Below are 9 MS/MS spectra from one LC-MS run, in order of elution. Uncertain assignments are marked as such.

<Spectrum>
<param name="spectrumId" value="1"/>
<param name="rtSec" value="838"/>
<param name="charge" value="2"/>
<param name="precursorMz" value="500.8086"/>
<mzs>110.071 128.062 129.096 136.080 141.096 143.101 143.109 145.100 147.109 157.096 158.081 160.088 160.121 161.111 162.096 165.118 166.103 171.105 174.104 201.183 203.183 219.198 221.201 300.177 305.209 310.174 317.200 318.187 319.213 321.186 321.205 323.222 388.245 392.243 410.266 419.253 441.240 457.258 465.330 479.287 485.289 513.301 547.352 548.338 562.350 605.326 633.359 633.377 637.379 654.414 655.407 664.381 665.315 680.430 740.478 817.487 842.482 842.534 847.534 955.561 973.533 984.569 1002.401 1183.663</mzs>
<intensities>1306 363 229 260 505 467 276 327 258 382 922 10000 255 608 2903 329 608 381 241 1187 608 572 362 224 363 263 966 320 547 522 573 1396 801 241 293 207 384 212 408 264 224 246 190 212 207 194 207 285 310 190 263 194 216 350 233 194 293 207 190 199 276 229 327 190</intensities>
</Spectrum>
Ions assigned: no ion series assigned
Peptide: none found

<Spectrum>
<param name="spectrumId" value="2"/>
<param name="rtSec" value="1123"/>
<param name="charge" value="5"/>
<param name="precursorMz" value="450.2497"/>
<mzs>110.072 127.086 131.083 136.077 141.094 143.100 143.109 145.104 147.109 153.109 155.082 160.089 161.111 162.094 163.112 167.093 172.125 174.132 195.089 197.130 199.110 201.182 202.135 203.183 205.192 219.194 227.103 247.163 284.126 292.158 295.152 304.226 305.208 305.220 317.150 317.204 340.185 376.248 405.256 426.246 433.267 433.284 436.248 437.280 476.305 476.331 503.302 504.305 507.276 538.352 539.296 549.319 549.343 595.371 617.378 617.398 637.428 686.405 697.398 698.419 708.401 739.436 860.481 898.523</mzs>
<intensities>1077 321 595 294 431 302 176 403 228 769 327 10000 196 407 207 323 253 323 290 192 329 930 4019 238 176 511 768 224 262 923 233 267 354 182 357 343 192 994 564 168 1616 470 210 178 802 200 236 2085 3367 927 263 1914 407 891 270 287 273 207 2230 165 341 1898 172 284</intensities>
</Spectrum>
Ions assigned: 504.305 (b3); 433.267 (b2); 110.072 (imm. H); 376.248 (b1); 538.352 (y2); 476.305 (a3); 617.398 (b4); 686.405 (b5-H2O); 860.481 (y6)
Peptide: [iTRAQ8plex]-AGAISASGPELEGAGHSK[iTRAQ8plex]
Estimated probability: 90%
Modified residues: an iTRAQ 8-plex tag on the N-terminus and an iTRAQ 8-plex tag on K18; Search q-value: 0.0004

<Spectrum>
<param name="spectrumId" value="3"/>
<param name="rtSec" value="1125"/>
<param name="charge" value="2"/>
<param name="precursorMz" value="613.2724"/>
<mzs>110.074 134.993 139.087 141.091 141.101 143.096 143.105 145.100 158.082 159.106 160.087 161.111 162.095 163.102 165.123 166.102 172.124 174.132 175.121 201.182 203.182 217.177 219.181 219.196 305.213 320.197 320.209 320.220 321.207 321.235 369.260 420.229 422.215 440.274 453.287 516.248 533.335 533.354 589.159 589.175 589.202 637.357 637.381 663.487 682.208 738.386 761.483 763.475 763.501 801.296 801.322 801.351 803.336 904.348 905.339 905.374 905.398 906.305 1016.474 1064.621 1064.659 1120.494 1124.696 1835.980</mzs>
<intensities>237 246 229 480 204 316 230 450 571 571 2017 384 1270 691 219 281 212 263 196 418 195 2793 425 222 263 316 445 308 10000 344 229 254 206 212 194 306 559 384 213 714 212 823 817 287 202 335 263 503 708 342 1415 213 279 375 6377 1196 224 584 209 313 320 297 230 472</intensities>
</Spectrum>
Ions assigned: no ion series assigned
Peptide: no confident match

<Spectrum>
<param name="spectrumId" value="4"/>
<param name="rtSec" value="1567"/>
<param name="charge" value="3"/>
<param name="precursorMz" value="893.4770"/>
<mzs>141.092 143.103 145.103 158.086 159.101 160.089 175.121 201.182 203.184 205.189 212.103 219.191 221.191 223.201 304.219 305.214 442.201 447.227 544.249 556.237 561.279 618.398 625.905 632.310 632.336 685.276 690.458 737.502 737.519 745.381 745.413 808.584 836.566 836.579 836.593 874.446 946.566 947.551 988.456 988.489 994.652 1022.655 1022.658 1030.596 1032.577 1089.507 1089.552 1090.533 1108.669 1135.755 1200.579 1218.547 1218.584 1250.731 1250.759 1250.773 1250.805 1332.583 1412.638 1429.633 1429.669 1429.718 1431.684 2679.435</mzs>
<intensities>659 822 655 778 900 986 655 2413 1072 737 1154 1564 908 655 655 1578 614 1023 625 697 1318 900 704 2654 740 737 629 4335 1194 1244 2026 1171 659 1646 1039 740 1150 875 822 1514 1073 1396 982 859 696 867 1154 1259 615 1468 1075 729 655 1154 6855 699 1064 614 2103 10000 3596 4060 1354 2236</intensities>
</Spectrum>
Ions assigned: no ion series assigned
Peptide: none found

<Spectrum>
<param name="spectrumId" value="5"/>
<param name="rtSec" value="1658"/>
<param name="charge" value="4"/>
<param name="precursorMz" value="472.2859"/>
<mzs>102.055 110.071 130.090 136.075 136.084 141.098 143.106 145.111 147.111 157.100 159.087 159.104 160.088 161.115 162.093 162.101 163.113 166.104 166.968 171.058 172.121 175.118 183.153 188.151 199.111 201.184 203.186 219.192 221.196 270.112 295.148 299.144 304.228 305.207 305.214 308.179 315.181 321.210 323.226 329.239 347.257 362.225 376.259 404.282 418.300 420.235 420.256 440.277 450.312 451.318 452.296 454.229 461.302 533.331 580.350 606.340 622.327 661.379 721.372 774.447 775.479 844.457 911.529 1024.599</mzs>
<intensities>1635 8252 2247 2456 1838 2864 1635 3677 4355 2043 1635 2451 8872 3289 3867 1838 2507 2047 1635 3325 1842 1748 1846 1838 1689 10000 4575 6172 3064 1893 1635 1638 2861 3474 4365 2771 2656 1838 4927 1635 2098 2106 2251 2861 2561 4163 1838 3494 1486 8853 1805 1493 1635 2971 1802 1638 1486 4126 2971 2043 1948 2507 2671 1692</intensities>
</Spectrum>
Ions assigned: 451.318 (y1); 110.071 (imm. H); 305.214 (cleaved tag); 420.235 (b1); 661.379 (b4); 533.331 (b2); 911.529 (b6); 1024.599 (b7)
Peptide: [iTRAQ8plex]-DIAGIHLPTNVK[iTRAQ8plex]
Estimated probability: 50%

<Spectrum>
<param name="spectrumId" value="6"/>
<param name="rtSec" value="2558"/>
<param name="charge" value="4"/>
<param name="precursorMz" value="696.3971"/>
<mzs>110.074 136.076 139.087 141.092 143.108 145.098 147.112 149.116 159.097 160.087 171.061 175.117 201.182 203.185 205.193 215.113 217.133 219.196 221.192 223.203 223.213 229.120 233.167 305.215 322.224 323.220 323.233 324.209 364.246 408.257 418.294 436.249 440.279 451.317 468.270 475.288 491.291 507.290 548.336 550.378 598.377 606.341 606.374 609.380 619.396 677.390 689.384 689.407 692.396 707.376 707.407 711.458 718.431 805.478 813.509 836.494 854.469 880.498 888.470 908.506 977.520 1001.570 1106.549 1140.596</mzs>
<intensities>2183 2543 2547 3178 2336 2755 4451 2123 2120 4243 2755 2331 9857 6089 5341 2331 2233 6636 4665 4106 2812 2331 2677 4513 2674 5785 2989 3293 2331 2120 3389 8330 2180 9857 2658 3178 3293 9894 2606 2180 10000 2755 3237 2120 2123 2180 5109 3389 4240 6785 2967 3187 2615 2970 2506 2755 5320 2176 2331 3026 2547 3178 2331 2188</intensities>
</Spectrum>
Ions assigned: no ion series assigned
Peptide: none found

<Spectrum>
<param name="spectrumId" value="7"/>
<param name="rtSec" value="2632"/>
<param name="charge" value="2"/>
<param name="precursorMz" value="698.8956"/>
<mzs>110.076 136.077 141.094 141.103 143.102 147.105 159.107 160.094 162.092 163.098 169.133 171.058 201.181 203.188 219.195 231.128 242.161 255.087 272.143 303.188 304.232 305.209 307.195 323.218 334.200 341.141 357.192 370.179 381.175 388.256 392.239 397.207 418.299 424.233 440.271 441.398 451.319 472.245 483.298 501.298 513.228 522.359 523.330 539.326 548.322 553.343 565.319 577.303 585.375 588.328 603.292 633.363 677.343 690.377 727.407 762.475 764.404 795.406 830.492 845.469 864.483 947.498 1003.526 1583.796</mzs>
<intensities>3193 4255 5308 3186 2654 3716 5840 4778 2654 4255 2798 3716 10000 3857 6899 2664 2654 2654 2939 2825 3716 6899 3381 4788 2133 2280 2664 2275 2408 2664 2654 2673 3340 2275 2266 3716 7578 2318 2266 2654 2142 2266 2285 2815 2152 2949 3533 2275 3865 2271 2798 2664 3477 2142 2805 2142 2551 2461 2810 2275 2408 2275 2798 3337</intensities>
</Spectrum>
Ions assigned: no ion series assigned
Peptide: unknown

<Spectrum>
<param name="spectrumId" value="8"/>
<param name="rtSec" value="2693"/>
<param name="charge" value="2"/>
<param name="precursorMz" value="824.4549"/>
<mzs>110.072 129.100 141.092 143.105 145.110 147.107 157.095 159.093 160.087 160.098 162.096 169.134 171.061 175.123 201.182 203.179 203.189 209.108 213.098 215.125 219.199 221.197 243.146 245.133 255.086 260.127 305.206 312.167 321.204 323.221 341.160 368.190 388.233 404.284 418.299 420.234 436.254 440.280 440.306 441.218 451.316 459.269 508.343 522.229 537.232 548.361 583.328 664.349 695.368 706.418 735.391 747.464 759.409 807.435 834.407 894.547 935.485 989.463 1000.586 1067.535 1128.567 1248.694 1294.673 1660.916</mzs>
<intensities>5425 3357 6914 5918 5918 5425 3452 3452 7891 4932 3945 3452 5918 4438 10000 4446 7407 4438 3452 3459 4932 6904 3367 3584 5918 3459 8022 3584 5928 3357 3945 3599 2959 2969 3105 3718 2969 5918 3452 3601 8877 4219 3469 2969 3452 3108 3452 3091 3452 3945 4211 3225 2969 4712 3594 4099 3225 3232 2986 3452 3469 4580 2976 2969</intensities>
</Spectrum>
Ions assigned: no ion series assigned
Peptide: no peptide assigned

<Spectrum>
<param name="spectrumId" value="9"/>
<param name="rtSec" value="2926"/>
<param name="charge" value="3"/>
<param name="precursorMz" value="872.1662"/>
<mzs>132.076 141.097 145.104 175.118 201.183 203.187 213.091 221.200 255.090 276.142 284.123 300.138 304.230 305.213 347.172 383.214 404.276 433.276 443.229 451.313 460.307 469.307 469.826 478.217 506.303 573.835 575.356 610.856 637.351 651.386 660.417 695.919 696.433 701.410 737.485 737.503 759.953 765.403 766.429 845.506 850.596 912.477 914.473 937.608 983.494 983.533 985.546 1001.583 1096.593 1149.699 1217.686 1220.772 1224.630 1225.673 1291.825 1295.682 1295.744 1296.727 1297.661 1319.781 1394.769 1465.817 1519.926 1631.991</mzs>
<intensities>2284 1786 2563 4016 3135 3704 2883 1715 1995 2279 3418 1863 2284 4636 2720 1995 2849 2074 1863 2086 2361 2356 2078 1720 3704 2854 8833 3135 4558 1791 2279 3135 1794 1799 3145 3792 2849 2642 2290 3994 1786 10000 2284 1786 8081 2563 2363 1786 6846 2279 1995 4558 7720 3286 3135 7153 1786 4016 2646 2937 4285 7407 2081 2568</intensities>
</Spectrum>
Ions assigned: 912.477 (y7); 575.356 (b5^2); 983.494 (y8); 1465.817 (y13); 1295.682 (y11); 1096.593 (y9); 305.213 (cleaved tag); 637.351 (y5); 1394.769 (y12); 175.118 (y1); 737.503 (b1); 506.303 (y4); 284.123 (int(PDA)); 695.919 (b8^2); 759.953 (b9^2); 347.172 (int(AFQ)); 765.403 (y6); 1631.991 (b10); 460.307 (b3-H2O^2); 660.417 (b7^2); 1149.699 (b5); 383.214 (y6^2); 850.596 (b2)
Peptide: [iTRAQ8plex]-K[iTRAQ8plex]LSPDAVAQLAFQMAFLR
Estimated probability: 99%
Modified residues: an iTRAQ 8-plex tag on the N-terminus and an iTRAQ 8-plex tag on K1; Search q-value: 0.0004

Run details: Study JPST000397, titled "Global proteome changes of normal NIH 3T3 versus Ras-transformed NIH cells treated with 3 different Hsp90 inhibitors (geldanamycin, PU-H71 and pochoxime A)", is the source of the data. The sample was taken from Mus musculus. Sample conditions: material: cultured fibroblast cells; time: 24 h treatment; medium: DMEM with 10% fetal bovine serum; mixed in run: normal NIH-3T3 and Ras-transformed NIH-3T3 cells treated with vehicle (DMSO), geldanamycin, PU-H71 or pochoxime A. For digestion, trypsin was used. Recorded on TripleTOF 5600.